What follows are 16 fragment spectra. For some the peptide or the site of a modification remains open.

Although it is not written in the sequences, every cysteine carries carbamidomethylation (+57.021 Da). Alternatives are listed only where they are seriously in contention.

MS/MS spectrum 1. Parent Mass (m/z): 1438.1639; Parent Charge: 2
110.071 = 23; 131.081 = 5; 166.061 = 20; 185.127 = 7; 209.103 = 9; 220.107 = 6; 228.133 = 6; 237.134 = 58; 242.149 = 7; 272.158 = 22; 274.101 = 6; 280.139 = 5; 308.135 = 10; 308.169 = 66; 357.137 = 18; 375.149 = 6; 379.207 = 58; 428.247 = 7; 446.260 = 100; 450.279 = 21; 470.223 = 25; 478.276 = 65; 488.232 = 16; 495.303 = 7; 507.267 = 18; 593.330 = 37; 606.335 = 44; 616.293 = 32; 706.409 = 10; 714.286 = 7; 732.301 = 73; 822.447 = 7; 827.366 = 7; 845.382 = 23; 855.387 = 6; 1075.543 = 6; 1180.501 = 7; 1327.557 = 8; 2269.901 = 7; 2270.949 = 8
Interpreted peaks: 110.07 is imm(H); 185.13 is y1; 209.10 is internal HA; 228.13 is internal VQ; 237.13 is b2; 242.15 is internal AAV; 272.16 is y2; 274.10 is internal ESG; 280.14 is internal HAA; 308.17 is b3; 379.21 is b4; 450.28 is a5; 470.22 is y4-18; 478.28 is b5; 488.23 is y4; 606.34 is b6; 616.29 is y5; 714.29 is y6-17; 1075.54 is b11; 1327.56 is y11
Proposed peptides:
1) VHAAVQPGSLDSESGIFACAFDQSESR(+10) - 0.90

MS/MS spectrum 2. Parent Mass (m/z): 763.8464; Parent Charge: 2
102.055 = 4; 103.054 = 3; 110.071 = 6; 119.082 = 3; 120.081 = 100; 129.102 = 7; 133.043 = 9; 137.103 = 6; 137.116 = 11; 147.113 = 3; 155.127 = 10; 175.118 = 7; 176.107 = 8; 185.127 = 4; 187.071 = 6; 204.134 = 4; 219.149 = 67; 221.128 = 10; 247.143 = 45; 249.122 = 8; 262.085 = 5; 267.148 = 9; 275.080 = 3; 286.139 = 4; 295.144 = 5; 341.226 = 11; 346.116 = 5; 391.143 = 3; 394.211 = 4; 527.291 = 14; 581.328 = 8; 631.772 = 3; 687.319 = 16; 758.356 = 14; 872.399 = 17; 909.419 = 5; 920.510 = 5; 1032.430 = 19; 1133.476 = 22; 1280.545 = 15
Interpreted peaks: 102.06 is imm(E); 120.08 is imm(F); 133.04 is imm(C(cam)); 137.12 is y1-18; 155.13 is y1; 187.07 is internal GE; 219.15 is a2; 221.13 is internal FT-28; 247.14 is b2; 249.12 is internal FT; 262.09 is internal TC; 267.15 is internal FF-28; 275.08 is internal CN; 295.14 is internal FF; 341.23 is y3; 346.12 is internal CNA; 394.21 is b3; 527.29 is y5; 631.77 is y11-18^2; 687.32 is y6; 758.36 is y7; 872.40 is y8; 1032.43 is y9; 1133.48 is y10; 1280.55 is y11
Proposed peptides:
1) VFFTCNACGESVK(+8) - 0.99

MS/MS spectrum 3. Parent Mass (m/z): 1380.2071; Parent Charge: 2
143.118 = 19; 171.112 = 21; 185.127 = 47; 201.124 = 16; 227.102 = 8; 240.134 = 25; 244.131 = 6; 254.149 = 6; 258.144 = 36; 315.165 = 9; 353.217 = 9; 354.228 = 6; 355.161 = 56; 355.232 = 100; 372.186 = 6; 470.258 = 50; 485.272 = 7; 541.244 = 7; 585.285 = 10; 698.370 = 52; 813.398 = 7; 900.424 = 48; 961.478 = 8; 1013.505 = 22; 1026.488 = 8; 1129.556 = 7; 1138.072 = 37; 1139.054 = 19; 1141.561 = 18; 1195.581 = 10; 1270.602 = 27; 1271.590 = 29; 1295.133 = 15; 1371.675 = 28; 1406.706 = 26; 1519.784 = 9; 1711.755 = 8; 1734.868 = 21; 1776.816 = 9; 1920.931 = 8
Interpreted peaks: 143.12 is a2; 171.11 is b2; 185.13 is y1; 201.12 is internal IS; 227.10 is internal PE; 240.13 is b3-18; 258.14 is b3; 315.17 is internal SLN; 353.22 is b4-18; 355.16 is internal PEQ; 355.23 is y3; 470.26 is y4; 485.27 is b5; 585.29 is y5; 698.37 is y6; 813.40 is y7; 900.42 is y8; 1013.51 is y9; 1129.56 is y19-17^2; 1138.07 is y19^2; 1141.56 is y10; 1270.60 is y11; 1295.13 is y22^2; 1371.68 is parent-17^2; 1406.71 is y12; 1519.78 is y13; 1734.87 is y15
Proposed peptides:
1) GISLNPEQWSQLK(+8)EQISDIDDAVR(+10) - 0.99

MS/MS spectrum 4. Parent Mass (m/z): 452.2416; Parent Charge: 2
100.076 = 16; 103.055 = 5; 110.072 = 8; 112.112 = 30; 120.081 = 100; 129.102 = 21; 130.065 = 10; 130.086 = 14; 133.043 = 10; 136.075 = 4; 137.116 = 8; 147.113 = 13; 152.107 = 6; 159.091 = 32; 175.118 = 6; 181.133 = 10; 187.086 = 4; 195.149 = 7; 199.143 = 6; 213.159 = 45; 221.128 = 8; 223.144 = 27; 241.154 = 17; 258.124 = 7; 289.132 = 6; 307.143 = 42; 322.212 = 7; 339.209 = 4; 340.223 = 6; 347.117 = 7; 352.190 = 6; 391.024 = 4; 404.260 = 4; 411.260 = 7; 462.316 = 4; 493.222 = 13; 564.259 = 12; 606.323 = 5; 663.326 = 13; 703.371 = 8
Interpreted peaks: 112.11 is a1; 129.10 is y1-18; 130.09 is y1-17; 133.04 is imm(C(cam)); 147.11 is y1; 159.09 is imm(W); 213.16 is a2; 223.14 is b2-18; 241.15 is b2; 258.12 is internal AW; 289.13 is y2-18; 307.14 is y2; 322.21 is b3-18; 340.22 is b3; 347.12 is internal WC; 411.26 is b4; 493.22 is y3; 564.26 is y4; 663.33 is y5
Proposed peptides:
1) (+26)-ITVAWCK - 0.90

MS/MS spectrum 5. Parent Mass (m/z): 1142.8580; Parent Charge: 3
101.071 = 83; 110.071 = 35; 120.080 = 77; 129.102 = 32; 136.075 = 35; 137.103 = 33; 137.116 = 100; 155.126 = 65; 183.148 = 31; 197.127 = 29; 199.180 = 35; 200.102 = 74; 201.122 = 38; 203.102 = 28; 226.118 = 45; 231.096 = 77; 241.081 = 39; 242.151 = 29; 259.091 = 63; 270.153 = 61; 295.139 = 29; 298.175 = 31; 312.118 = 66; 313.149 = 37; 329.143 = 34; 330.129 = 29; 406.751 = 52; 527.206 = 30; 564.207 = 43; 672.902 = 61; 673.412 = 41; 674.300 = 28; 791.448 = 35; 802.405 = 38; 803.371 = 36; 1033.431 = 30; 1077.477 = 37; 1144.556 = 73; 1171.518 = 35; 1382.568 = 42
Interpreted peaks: 101.07 is imm(Q); 110.07 is imm(H); 120.08 is imm(F); 137.12 is y1-18; 155.13 is y1; 231.10 is a2; 241.08 is b2-18; 242.15 is internal LAG; 259.09 is b2; 270.15 is y2; 312.12 is b3-18; 329.14 is y6-17^2; 330.13 is b3; 527.21 is b5-18; 674.30 is y6; 1033.43 is y9; 1382.57 is y12
Proposed peptides:
1) EEAQSLEDLAGFK(+8)ELFQTPDHTEESTTDDK(+8) - 0.60

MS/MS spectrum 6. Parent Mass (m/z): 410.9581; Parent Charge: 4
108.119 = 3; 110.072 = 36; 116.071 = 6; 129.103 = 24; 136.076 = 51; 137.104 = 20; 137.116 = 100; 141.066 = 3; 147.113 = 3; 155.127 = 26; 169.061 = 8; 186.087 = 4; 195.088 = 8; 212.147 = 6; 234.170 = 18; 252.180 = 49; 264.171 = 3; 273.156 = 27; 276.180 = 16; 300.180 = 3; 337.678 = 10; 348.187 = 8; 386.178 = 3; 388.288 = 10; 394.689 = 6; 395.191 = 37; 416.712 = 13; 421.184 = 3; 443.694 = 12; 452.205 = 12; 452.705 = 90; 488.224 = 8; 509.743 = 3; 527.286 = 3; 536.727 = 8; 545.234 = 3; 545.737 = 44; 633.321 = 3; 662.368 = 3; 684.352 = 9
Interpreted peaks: 136.08 is imm(Y); 137.12 is y1-18; 155.13 is y1; 234.17 is y2-18; 252.18 is y2; 264.17 is b2; 273.16 is b4^2; 276.18 is y4^2; 300.18 is internal YK(+8); 337.68 is b5^2; 388.29 is y3; 395.19 is b6^2; 452.71 is b7^2; 488.22 is b8^2; 536.73 is b9-18^2; 545.74 is b9^2
Proposed peptides:
1) R(+10)PR(+10)DEDDADYK(+8)PK(+8) - 0.99

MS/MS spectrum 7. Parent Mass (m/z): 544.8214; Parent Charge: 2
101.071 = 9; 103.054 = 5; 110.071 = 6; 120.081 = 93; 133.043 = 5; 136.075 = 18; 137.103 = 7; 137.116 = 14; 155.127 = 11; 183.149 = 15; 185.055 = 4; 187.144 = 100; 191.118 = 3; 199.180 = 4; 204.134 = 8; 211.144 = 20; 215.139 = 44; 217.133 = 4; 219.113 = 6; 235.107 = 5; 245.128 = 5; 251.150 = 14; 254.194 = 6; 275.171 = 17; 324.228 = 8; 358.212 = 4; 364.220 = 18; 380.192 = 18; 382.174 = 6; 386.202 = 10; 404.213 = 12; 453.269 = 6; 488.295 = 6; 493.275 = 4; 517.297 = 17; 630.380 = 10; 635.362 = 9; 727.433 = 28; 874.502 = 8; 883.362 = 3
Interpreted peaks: none made
Proposed peptides: no reliable match

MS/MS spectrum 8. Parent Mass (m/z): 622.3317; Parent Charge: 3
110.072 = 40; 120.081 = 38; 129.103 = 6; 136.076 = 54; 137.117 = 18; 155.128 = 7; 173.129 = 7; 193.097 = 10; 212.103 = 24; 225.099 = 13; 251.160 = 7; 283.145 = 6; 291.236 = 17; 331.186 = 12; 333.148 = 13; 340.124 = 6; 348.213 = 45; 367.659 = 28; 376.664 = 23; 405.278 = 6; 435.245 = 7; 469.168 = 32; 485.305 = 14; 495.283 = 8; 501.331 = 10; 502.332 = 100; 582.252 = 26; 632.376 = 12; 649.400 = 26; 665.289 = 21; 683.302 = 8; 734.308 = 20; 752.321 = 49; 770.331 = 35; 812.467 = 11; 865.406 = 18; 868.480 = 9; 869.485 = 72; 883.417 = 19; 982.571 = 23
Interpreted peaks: 110.07 is imm(H); 120.08 is imm(F); 136.08 is imm(Y); 137.12 is y1-18; 155.13 is y1; 212.10 is internal PN; 225.10 is b2; 251.16 is internal NK(+8); 291.24 is y2; 333.15 is b6-18^2; 340.12 is b3; 348.21 is internal PNK(+8); 376.66 is b7-18^2; 405.28 is y3; 435.25 is y7^2; 469.17 is b4; 485.31 is y4-17; 495.28 is internal FPNK(+8); 502.33 is y4; 582.25 is b5; 632.38 is y5-17; 649.40 is y5; 665.29 is b6-18; 683.30 is b6; 752.32 is b7-18; 770.33 is b7; 812.47 is y6; 865.41 is b8-18; 869.49 is y7; 883.42 is b8; 982.57 is y8
Proposed peptides:
1) HSDELTSLLGYFPNK(+8)K(+8) - 0.99

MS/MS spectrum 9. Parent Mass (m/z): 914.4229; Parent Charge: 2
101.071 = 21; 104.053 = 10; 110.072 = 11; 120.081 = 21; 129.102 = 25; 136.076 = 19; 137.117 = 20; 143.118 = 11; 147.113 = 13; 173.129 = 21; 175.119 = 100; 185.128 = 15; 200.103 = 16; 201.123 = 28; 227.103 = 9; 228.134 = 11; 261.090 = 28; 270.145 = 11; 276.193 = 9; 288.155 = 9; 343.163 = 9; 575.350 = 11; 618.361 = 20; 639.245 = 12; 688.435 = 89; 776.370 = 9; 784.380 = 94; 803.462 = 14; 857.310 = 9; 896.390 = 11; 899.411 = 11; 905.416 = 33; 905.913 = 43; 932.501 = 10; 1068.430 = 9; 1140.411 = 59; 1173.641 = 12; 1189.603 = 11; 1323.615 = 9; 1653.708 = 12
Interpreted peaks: none made
Proposed peptides: unidentified

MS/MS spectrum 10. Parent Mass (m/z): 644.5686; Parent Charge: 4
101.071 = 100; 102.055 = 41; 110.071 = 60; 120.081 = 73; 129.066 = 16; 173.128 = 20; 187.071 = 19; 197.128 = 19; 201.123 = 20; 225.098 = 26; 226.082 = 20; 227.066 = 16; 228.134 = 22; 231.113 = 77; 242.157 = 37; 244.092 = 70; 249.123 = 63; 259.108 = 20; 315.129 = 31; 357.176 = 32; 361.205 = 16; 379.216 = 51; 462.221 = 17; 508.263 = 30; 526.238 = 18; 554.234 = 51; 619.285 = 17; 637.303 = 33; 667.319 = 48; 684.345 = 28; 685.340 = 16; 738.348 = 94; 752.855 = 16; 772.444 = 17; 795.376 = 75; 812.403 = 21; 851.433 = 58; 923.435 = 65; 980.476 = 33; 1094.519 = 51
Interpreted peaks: 101.07 is imm(Q); 102.06 is a1; 110.07 is imm(H); 120.08 is imm(F); 187.07 is internal DA; 225.10 is internal SH; 228.13 is internal LN; 242.16 is y2; 244.09 is internal QD; 249.12 is a2; 259.11 is b2-18; 315.13 is internal QDA; 357.18 is internal LQD; 361.21 is y3-18; 379.22 is y3; 462.22 is b8-18^2; 508.26 is y4; 554.23 is b5-18; 619.29 is y5-18; 637.30 is y5; 667.32 is b6-18; 738.35 is y6; 752.86 is y13-17^2; 795.38 is b7-18; 851.43 is y7; 923.44 is b8-18; 980.48 is y8; 1094.52 is y9
Proposed peptides:
1) EFASHLQQLQDALNELTEEHSK(+8) - 0.90

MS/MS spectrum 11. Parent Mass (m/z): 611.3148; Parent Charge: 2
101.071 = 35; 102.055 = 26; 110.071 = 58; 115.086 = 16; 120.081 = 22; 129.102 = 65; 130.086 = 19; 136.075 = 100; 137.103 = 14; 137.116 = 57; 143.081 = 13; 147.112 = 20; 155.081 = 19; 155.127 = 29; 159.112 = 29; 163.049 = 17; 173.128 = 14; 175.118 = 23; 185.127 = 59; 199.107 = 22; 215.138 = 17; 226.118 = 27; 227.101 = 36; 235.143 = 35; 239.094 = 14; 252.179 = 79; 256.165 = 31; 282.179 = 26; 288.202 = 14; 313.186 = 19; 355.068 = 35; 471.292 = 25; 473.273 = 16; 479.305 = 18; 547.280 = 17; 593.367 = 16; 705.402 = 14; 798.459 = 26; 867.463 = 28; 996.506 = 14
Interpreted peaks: 101.07 is a2; 102.06 is imm(E); 137.12 is y1-18; 155.13 is y1; 226.12 is b3; 252.18 is y2; 547.28 is y10^2; 867.46 is y8; 996.51 is y9
Proposed peptides:
1) AGPEGTSQEIPK(+8) - 0.80

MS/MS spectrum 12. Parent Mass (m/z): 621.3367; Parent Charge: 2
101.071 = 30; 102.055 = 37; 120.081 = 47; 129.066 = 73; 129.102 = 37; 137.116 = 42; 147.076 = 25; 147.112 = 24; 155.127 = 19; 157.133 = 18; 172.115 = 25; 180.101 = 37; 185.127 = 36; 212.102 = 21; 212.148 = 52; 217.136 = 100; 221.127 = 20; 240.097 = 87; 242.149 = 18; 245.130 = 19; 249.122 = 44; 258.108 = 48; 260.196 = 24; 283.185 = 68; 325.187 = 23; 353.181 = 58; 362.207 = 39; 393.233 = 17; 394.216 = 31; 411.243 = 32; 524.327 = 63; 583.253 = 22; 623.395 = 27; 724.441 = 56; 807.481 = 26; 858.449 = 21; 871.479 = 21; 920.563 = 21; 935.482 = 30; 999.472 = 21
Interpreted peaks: 101.07 is imm(Q); 102.06 is a1; 129.07 is internal AG; 137.12 is y1-18; 155.13 is y1; 212.15 is y2; 240.10 is b2-18; 242.15 is internal QL; 258.11 is b2; 283.19 is y3; 353.18 is b3-18; 393.23 is y4-18; 394.22 is y4-17; 411.24 is y4; 524.33 is y5; 623.40 is y6; 724.44 is y7; 807.48 is y8-64; 871.48 is y8; 920.56 is y9-64
Proposed peptides:
1) EQLM(ox)TVLQAGK(+8) - 0.99

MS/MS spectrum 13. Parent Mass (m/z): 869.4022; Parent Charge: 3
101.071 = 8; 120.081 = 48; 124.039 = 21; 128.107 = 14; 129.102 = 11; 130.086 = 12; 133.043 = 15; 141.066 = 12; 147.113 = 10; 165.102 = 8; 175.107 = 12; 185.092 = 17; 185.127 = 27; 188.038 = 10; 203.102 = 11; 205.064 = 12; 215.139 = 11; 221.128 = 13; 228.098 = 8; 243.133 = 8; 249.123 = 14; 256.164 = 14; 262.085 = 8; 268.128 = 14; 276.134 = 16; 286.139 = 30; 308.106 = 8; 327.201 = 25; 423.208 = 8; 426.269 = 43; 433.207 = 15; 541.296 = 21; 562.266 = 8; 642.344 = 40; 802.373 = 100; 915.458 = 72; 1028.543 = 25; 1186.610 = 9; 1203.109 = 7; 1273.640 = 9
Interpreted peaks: 101.07 is imm(Q); 120.08 is imm(F); 133.04 is imm(C(cam)); 175.11 is a2; 185.09 is b2-18; 185.13 is y1; 203.10 is b2; 215.14 is internal TL; 221.13 is internal TF-28; 249.12 is internal TF; 256.16 is y2; 262.09 is internal CT; 276.13 is internal FQ; 286.14 is b3-18; 308.11 is internal FC; 327.20 is y3; 426.27 is y4; 433.21 is b4-18; 541.30 is y5; 642.34 is y6; 802.37 is y7; 915.46 is y8; 1028.54 is y9; 1186.61 is y11; 1273.64 is y12
Proposed peptides:
1) TTTFFQFCNADSGTLLCTDVAAR(+10) - 0.99

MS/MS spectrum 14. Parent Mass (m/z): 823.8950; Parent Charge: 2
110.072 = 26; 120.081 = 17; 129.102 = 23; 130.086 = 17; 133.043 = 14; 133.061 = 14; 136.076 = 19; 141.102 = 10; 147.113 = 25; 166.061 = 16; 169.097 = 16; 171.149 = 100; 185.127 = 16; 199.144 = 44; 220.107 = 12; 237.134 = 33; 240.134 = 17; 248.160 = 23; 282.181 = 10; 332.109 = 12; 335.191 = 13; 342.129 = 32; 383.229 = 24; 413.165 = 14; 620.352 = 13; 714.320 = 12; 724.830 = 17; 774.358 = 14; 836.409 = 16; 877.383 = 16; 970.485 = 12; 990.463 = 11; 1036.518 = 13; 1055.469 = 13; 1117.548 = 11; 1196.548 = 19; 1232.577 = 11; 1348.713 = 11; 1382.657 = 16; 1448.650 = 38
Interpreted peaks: 120.08 is imm(F); 129.10 is y1-18; 130.09 is y1-17; 147.11 is y1; 171.15 is a2; 199.14 is b2; 248.16 is y2; 332.11 is internal SED; 335.19 is y3; 724.83 is y13^2; 774.36 is y14^2; 970.49 is y9; 1055.47 is b9; 1117.55 is y10; 1232.58 is y11; 1448.65 is y13
Proposed peptides:
1) VVSEDFLQDVSASTK and a sodium ion in place of a proton (+21.982 Da), position not fixed by the fragments - 0.90

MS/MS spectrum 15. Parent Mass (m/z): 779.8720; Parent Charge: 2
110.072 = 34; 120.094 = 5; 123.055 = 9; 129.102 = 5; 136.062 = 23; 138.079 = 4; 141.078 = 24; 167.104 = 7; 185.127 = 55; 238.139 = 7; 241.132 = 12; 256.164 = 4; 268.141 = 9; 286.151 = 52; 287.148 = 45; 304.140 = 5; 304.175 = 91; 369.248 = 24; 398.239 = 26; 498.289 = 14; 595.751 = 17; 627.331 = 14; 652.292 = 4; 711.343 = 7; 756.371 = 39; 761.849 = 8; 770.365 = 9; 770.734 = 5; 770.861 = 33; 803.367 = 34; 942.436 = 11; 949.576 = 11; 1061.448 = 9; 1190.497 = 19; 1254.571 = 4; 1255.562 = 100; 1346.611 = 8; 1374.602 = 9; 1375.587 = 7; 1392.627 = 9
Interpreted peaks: 110.07 is imm(H); 185.13 is y1; 256.16 is y2; 287.15 is b2-17; 304.18 is b2; 369.25 is y3; 498.29 is y4; 595.75 is b10^2; 627.33 is y5; 652.29 is b11^2; 711.34 is y12^2; 756.37 is y6; 770.86 is parent-18^2; 803.37 is b7; 942.44 is y8; 1061.45 is b9; 1190.50 is b10; 1255.56 is y11; 1346.61 is a12; 1374.60 is b12
Proposed peptides:
1) HR(+10)PSEADEEELAR(+10) - 0.99

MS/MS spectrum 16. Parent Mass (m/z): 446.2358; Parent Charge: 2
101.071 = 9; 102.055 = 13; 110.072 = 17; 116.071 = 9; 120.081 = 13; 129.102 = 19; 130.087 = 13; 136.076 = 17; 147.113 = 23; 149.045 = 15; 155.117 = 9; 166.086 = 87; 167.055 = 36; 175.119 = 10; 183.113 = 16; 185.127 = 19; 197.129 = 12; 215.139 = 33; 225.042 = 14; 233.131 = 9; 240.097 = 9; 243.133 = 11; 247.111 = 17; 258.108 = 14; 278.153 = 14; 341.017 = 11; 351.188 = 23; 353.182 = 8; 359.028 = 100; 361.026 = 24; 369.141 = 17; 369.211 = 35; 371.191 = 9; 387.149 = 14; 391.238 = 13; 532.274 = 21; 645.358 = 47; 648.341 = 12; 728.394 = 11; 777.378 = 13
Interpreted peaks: 136.08 is imm(Y); 183.11 is b2-64; 185.13 is y1; 247.11 is b2; 369.21 is y3; 532.27 is y4; 645.36 is y5; 728.39 is y6-64
Proposed peptides:
1) VM(ox)LYPSR(+10) - 0.85

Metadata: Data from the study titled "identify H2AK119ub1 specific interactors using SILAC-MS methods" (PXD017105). The sample under study is from Homo sapiens. Experimental condition: strain: HEK293T; material: nuclear extract pull-down; extract: mononucleosome pull-down, in-gel digest; bait: H2AK119ub1 mononucleosome and unmodified H2A mononucleosome mixed. Enzyme used for proteolysis: trypsin. Mass spectrometer: Q Exactive. Fragmentation method: HCD.